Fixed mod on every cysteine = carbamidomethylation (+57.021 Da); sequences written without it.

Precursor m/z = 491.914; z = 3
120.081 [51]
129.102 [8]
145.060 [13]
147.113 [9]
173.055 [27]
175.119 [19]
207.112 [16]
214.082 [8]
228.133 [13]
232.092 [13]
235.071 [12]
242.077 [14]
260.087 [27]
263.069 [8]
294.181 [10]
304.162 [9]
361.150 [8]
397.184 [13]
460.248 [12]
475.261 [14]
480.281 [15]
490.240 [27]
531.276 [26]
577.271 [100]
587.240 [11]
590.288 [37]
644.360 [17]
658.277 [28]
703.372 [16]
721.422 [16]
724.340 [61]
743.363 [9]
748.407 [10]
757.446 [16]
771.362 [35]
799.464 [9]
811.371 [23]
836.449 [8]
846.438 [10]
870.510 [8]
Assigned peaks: y1 +R at 175.12; y4 +QAT at 475.26; y5 +D at 590.29; y6 +I at 703.37; b5 at 587.24; b6 +A at 658.28; b7 +L at 771.36; a7 at 743.36
Sequence: DRDAEALIDQATR
Match probability: 99%
Close rivals: nothing close
Modifications: none
Intensity explained: 21%
Bonds covered: 6 of 12
Another precursor seems to contribute: DGSFSWER [z=2] - b2 at 173.06; b3 at 260.09; y2 at 304.16; y3 at 490.24; y4 at 577.27; y5 at 724.34; y6 at 811.37

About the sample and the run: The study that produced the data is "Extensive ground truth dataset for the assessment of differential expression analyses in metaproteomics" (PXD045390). Proteolytic enzyme: trypsin. Measured on Orbitrap Exploris 480 (HCD).